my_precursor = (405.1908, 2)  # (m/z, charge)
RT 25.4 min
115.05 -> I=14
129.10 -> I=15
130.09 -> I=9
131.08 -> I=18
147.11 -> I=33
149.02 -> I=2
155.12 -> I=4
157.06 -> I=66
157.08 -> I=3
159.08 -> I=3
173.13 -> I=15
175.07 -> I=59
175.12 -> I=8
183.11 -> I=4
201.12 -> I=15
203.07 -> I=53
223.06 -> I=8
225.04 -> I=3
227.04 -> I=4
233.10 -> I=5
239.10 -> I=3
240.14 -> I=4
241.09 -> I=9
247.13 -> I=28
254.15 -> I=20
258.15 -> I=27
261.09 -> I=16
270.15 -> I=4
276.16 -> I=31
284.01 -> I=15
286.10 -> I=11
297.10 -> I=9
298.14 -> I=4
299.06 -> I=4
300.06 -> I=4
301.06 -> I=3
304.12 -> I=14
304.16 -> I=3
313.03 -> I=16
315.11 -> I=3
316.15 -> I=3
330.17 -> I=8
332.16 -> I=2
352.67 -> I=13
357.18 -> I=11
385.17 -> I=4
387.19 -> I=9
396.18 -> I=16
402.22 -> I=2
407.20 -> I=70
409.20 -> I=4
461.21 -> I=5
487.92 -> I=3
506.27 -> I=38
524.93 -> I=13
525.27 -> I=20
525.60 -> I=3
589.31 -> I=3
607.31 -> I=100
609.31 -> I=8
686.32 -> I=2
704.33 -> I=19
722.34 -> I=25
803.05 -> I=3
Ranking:
- SDTVMEK (99%)
PTMs: none
Matched intensity: 64%
Bonds covered: 6 of 6
From protein: Abasic site processing protein HMCES (HMCES, Q96FZ2)
Protein positions: 99-105
Organism: Homo sapiens
Precursor neutral mass: 808.367 Da
Stretches of unproven order: none
Explained peaks: 607.31 (y5); 407.20 (y3); 175.07 (a2); 203.07 (b2); 506.27 (y4); 147.11 (y1); 276.16 (y2); 258.15 (y2-H2O); 722.34 (y6); 704.33 (y6-H2O); 396.18 (parent-H2O^2); 261.09 (int. ME); 129.10 (y1-H2O); 201.12 (int. TV); 173.13 (int. TV-CO); 304.12 (b3); 352.67 (y6-H2O^2); 286.10 (b3-H2O); 130.09 (y1-NH3); 461.21 (int. TVME); 233.10 (int. ME-CO); 385.17 (b4-H2O); 183.11 (int. TV-H2O); 298.14 (int. DTV-H2O); 304.16 (y5^2); 316.15 (int. DTV); 589.31 (y5-H2O); 332.16 (int. TVM)

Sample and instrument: Sample source (organism): Homo sapiens. The enzyme used for digestion was trypsin. Dissociation method: HCD.